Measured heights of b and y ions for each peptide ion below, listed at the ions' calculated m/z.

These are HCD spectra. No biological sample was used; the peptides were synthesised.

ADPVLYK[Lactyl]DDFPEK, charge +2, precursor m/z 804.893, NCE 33
[147.113,999] [y1] [1226.594,775] [y9] [373.208,608] [y3] [1113.510,537] [y8]
[950.447,398] [y7] [520.277,395] [y4] [383.193,332] [b4] [284.124,324] [b3]
[711.861,274] [y11²⁺] [750.330,164] [y6] [276.155,136] [y2]

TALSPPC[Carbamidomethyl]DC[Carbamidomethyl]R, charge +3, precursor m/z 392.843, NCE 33
[175.119,999] [y1] [335.150,377] [y2] [173.092,179] [b2] [286.176,133] [b3]
[168.078,74] [y2²⁺]

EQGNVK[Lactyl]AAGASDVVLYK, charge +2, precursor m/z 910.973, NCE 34
[1093.589,999] [y11] [147.113,456] [y1] [310.176,321] [y2] [1022.552,278] [y10]
[951.515,251] [y9] [423.260,248] [y3] [522.329,162] [y4] [258.108,152] [b2]
[528.241,126] [b5] [429.173,119] [b4] [728.357,108] [b6] [823.456,100] [y7]
[621.397,79] [y5] [315.130,66] [b3]